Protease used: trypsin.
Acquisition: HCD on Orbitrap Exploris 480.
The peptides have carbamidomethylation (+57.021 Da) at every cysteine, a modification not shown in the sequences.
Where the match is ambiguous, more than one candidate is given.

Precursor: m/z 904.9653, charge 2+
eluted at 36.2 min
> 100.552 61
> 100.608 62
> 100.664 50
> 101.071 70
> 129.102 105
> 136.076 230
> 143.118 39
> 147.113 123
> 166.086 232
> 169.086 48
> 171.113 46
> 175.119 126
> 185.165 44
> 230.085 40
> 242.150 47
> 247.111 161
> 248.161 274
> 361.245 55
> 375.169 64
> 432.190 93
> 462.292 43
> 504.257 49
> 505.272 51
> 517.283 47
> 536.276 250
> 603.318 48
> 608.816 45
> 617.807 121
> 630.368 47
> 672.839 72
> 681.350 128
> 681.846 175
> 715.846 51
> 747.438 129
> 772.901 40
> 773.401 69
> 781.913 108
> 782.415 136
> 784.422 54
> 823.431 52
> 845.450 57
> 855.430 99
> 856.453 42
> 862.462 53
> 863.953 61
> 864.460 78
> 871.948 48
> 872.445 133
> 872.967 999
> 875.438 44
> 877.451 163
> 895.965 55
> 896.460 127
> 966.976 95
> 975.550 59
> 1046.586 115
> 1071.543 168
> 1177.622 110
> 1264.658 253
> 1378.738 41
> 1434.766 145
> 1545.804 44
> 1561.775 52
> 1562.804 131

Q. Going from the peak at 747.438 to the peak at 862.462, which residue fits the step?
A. It works out to 115.024, which fits aspartate (D) (residue mass 115.027).

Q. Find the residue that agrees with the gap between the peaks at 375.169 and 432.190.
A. The spacing comes out at 57.021. That corresponds to glycine (G), residue mass 57.021.

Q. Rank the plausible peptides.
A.
* VM[Oxidation]QGLSMAIDRETITK, probability 99%

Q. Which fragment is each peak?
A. 147.11 [y1], 248.16 [y2], 361.25 [y3], 462.29 [y4], 747.44 [y6], 862.46 [y7], 975.55 [y8], 1046.59 [y9], 1177.62 [y10], 1264.66 [y11], 1434.77 [y13], 1562.80 [y14], 781.91 [y14^2+], 855.43 [y15^2+], 247.11 [b2], 375.17 [b3], 432.19 [b4], 1561.78 [b14], 129.10 [y1-H2O], 1545.80 [y14-NH3], 772.90 [y14-H2O^2+], 773.40 [y14-NH3^2+], 823.43 [y15-CH4SO^2+], 715.85 [b13-H2O^2+], 872.97 [precursor-CH4SO^2+], 895.97 [precursor-H2O^2+], 896.46 [precursor-NH3^2+], 101.07 [immonium Q], 782.42 [y14^2+ isotope]

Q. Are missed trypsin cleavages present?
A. No cut occurred after R11, so the count is 1.